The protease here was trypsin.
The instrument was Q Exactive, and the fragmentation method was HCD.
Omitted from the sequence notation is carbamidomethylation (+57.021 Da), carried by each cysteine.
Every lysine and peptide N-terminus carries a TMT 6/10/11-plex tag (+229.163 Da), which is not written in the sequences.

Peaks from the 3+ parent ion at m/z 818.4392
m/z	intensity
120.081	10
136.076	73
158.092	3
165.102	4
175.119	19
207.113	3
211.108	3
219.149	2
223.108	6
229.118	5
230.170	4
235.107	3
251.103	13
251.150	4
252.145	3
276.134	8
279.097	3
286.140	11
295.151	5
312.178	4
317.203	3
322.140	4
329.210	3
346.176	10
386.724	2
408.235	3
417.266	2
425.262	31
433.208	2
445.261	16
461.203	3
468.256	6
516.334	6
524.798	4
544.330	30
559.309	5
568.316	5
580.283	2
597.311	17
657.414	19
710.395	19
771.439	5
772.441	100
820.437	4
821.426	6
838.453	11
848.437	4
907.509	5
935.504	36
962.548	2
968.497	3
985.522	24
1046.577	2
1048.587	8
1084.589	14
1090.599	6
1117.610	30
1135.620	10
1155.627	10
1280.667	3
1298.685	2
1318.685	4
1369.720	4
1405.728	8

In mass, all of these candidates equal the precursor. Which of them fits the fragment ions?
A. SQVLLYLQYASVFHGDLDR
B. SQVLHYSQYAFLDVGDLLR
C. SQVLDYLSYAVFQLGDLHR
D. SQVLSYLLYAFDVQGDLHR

Option C. b and y ions that find a matching peak: 5 for A, 5 for B, 21 for C and 9 for D.

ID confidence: 99%
Peak annotations: 120.081 -> immonium F; 136.076 -> immonium Y; 158.092 -> y1-NH3; 175.119 -> y1; 207.113 -> internal YA-CO; 223.108 -> internal SY-CO; 229.118 -> internal LD; 230.170 -> tag ion; 235.107 -> internal YA; 251.103 -> internal SY; 251.150 -> internal LH; 276.134 -> internal FQ; 279.097 -> internal DY; 286.140 -> internal LGD; 295.151 -> y2-NH3; 312.178 -> y2; 317.203 -> b1; 322.140 -> internal SYA; 408.235 -> y3-NH3; 417.266 -> a2; 425.262 -> y3; 445.261 -> b2; 516.334 -> a3; 544.330 -> b3; 580.283 -> y5-NH3; 597.311 -> y5; 657.414 -> b4; 710.395 -> y6; 772.441 -> b5; 820.437 -> y7-H2O; 821.426 -> y7-NH3; 838.453 -> y7; 907.509 -> a6; 935.504 -> b6; 968.497 -> y8-NH3; 985.522 -> y8; 1048.587 -> b7; 1084.589 -> y9; 1117.610 -> b8-H2O; 1135.620 -> b8; 1155.627 -> y10; 1280.667 -> b9-H2O; 1298.685 -> b9; 1318.685 -> y11; 1369.720 -> b10; 1405.728 -> y12